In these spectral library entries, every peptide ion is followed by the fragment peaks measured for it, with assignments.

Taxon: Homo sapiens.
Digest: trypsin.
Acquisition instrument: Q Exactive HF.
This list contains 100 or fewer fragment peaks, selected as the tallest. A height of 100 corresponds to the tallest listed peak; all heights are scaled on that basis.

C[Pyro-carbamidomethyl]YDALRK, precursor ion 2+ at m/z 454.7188
110.072(2)
112.087(2) [imm(R-NH3)]
120.081(5)
129.103(8) [y1-H2O]
130.087(9) [y1-NH3]
136.076(26) [imm(Y)]
147.113(8) [y1]
157.134(2)
159.077(2) [internal-DA-CO]
175.119(7)
185.039(2)
187.072(1) [internal-DA]
208.316(2)
244.171(21) [y4++]
251.083(2)
253.167(2)
270.193(1) [internal-LR]
276.097(1)
279.080(100) [a2]
286.187(4) [y2-NH3]
288.202(9)
301.685(10) [y5++]
303.214(17) [y2]
305.968(2)
307.074(16) [b2]
341.229(4) [internal-ALR]
359.241(11)
383.217(1) [y6++]
399.271(2) [y3-NH3]
416.298(24) [y3]
417.227(1)
422.102(18) [b3]
432.032(1)
469.323(2) [y4-H2O]
470.312(2) [y4-NH3]
474.268(14)
487.336(39) [y4]
493.137(2) [b4]
505.737(1)
584.351(6) [y5-H2O]
585.339(2) [y5-NH3]
602.362(41) [y5]
612.341(1)
762.320(5) [b6]
780.335(5)
Match probability: 90%

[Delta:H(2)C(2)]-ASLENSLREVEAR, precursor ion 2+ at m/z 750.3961
106.888(3)
116.071(3)
120.081(13)
129.102(5)
137.274(3)
145.876(3)
147.112(4)
157.097(11) [a2]
158.092(4) [y1-NH3]
167.081(6) [b2-H2O]
175.119(26) [y1]
185.092(21) [b2]
199.706(3)
229.129(4) [y2-NH3]
246.156(100) [y2]
276.403(3)
280.166(7) [b3-H2O]
298.650(3)
306.030(5)
375.201(3) [y3]
405.113(3)
427.219(5) [b4]
474.269(7) [y4]
483.316(3)
537.290(19) [y9++]
603.308(4) [y5]
650.330(6)
701.871(14) [y12++]
741.392(21) [b7]
957.464(5)
1015.519(3)
1056.547(13) [y9-NH3]
1057.536(4)
1097.590(4)
1185.590(7) [y10-NH3]
1226.642(5) [a11]
1254.642(36) [b11]
Match probability: 90%